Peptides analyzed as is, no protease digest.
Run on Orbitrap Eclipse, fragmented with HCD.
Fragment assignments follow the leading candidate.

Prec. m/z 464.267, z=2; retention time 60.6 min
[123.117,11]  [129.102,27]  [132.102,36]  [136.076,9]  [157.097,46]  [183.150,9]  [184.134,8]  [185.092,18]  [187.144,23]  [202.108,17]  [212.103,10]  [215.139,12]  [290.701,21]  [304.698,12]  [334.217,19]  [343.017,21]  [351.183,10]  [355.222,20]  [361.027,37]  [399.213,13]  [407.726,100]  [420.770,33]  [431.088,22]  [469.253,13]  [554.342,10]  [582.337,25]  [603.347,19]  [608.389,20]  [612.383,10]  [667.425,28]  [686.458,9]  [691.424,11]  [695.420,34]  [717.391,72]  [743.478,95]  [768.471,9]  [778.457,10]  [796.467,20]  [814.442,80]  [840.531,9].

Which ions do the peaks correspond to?
m/z 132.10: y1+ +L
m/z 603.35: y5+
m/z 717.39: y6+ +N
m/z 814.44: y7+ +P
m/z 407.73: y7++
m/z 399.21: y7-NH3++
m/z 183.15: a2+

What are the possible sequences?
IPNLRDSL (very high)
Probable second peptide in the scan: SPGARLITI/2 at m/z 464.28, with b2+ 185.09, b5+ 469.25, b6+ 582.34, y6+ 686.46, b7+ 695.42, y7+ 743.48, b8+ 796.47, y8+ 840.53